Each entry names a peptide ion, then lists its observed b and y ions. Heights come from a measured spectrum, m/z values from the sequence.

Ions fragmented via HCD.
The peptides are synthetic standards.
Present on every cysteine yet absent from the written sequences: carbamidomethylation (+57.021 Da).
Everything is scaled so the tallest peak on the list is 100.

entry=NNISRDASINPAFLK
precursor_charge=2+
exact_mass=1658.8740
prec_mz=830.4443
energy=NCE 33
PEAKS
147.113 = 33 <y1>
229.093 = 13 <b2>
260.197 = 22 <y2>
342.177 = 8 <b3>
407.265 = 20 <y3>
543.270 = 28 <b10²⁺>
575.355 = 31 <y5>
591.797 = 25 <b11²⁺>
627.315 = 13 <b12²⁺>
700.337 = 6 <b6>
771.374 = 12 <b7>
858.406 = 14 <b8>
971.490 = 26 <b9>
1085.533 = 100 <b10>
1253.623 = 27 <b12>
1400.692 = 15 <b13>

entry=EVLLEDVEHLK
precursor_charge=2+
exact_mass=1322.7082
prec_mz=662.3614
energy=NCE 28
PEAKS
147.113 = 9 <y1>
229.118 = 38 <b2>
260.197 = 8 <y2>
342.202 = 100 <b3>
397.256 = 10 <y3>
455.286 = 26 <b4>
491.764 = 15 <y8²⁺>
526.298 = 11 <y4>
548.306 = 35 <y9²⁺>
584.329 = 6 <b5>
597.840 = 13 <y10²⁺>
625.367 = 15 <y5>
699.356 = 3 <b6>
740.394 = 29 <y6>
798.424 = 5 <b7>
869.436 = 97 <y7>
982.520 = 84 <y8>
1064.526 = 5 <b9>
1095.604 = 22 <y9>
1177.610 = 5 <b10>

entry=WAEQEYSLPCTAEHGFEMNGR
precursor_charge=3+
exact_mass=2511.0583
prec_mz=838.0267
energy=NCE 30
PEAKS
175.119 = 7 <y1>
258.124 = 16 <b2>
387.166 = 8 <b3>
704.790 = 2 <y12²⁺>
753.317 = 100 <y13²⁺>
809.859 = 12 <y14²⁺>
810.356 = 23 <y7>
853.375 = 14 <y15²⁺>
934.906 = 14 <y16²⁺>
947.415 = 17 <y8>
999.428 = 12 <y17²⁺>
1076.458 = 4 <y9>
1127.978 = 3 <y19²⁺>
1147.495 = 4 <y10>
1163.497 = 3 <y20²⁺>
1248.543 = 7 <y11>
1505.626 = 22 <y13>

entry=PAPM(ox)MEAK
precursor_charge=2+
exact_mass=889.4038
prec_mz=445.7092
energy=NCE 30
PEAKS
147.113 = 28 <y1>
169.097 = 55 <b2>
218.150 = 22 <y2>
361.664 = 69 <y6²⁺>
397.183 = 4 <y7²⁺>
478.233 = 5 <y4>
625.268 = 11 <y5>
722.321 = 100 <y6>
793.358 = 17 <y7>

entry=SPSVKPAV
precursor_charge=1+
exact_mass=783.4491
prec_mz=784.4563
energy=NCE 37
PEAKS
185.092 = 79 <b2>
272.124 = 100 <b3>
286.176 = 32 <y3>
371.193 = 31 <b4>
414.271 = 32 <y4>

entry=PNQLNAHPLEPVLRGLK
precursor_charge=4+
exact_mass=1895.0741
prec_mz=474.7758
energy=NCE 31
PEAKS
147.113 = 36 <y1>
212.103 = 30 <b2>
260.197 = 3 <y2>
317.218 = 4 <y3>
374.573 = 50 <y10³⁺>
388.196 = 22 <b7²⁺>
391.766 = 53 <y7²⁺>
420.259 = 7 <y11³⁺>
436.722 = 3 <b8²⁺>
453.246 = 7 <b4>
456.287 = 9 <y8²⁺>
473.319 = 5 <y4>
481.953 = 10 <y13³⁺>
493.264 = 8 <b9²⁺>
512.829 = 10 <y9²⁺>
519.647 = 13 <y14³⁺>
546.302 = 6 <b15³⁺>
557.786 = 32 <b10²⁺>
561.356 = 100 <y10²⁺>
567.289 = 5 <b5>
583.997 = 15 <b16³⁺>
586.404 = 22 <y5>
600.348 = 14 <y16³⁺>
606.312 = 8 <b11²⁺>
638.326 = 21 <b6>
665.404 = 8 <y12²⁺>
685.472 = 7 <y6>
722.425 = 16 <y13²⁺>
775.385 = 15 <b7>
778.967 = 29 <y14²⁺>
782.525 = 53 <y7>
911.567 = 15 <y8>
1024.651 = 6 <y9>
1121.704 = 10 <y10>

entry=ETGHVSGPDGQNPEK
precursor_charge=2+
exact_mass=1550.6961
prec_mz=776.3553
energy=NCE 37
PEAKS
147.113 = 20 <y1>
276.155 = 13 <y2>
373.208 = 72 <y3>
425.178 = 78 <b4>
487.251 = 23 <y4>
524.246 = 35 <b5>
611.278 = 15 <b6>
632.799 = 8 <y12²⁺>
668.300 = 5 <b7>
672.331 = 41 <y6>
880.380 = 5 <b9>
884.411 = 19 <y8>
937.401 = 3 <b10>
941.432 = 36 <y9>
1028.464 = 100 <y10>
1065.460 = 9 <b11>
1127.533 = 32 <y11>
1179.503 = 10 <b12>

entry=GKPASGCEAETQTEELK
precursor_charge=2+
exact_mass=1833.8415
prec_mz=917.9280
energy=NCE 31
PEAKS
147.113 = 6 <y1>
186.124 = 9 <b2>
260.197 = 11 <y2>
283.176 = 2 <b3>
354.214 = 3 <b4>
389.239 = 4 <y3>
441.246 = 2 <b5>
518.282 = 5 <y4>
619.330 = 7 <y5>
741.325 = 3 <y13²⁺>
747.388 = 3 <y6>
787.340 = 2 <b8>
825.370 = 100 <y15²⁺>
848.436 = 10 <y7>
889.417 = 2 <y16²⁺>
977.479 = 5 <y8>
987.420 = 3 <b10>
1048.516 = 8 <y9>
1177.558 = 6 <y10>
1216.526 = 2 <b12>
1337.589 = 3 <y11>
1394.610 = 8 <y12>
1481.642 = 15 <y13>
1552.680 = 5 <y14>
1575.659 = 2 <b15>
1649.732 = 5 <y15>

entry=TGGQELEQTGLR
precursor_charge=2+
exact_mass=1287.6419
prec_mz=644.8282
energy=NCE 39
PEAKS
159.076 = 51 <b2>
175.119 = 100 <y1>
216.098 = 18 <b3>
288.203 = 10 <y2>
344.156 = 16 <b4>
345.224 = 27 <y3>
446.272 = 28 <y4>
473.199 = 8 <b5>
574.331 = 47 <y5>
703.373 = 79 <y6>
816.457 = 72 <y7>
945.500 = 62 <y8>
1073.559 = 5 <y9>
1130.580 = 13 <y10>

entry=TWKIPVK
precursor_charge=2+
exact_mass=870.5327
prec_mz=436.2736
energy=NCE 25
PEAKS
147.113 = 26 <y1>
246.181 = 3 <y2>
288.134 = 44 <b2>
292.710 = 2 <y5²⁺>
313.687 = 4 <b5²⁺>
343.234 = 48 <y3>
385.750 = 24 <y6²⁺>
416.229 = 5 <b3>
456.318 = 26 <y4>
529.313 = 19 <b4>
584.413 = 100 <y5>
626.366 = 4 <b5>
725.434 = 13 <b6>
770.492 = 10 <y6>

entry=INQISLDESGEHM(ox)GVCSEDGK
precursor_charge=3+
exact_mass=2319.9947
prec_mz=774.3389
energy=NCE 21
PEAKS
147.113 = 1 <y1>
204.134 = 4 <y2>
228.134 = 20 <b2>
356.193 = 32 <b3>
469.277 = 14 <b4>
556.309 = 2 <b5>
568.229 = 2 <y10²⁺>
661.261 = 2 <y12²⁺>
695.266 = 2 <y6>
704.777 = 4 <y13²⁺>
826.812 = 17 <y15²⁺>
851.356 = 2 <y8>
883.354 = 11 <y16²⁺>
926.870 = 100 <y17²⁺>
983.412 = 46 <y18²⁺>
1047.441 = 30 <y19²⁺>
1104.463 = 8 <y20²⁺>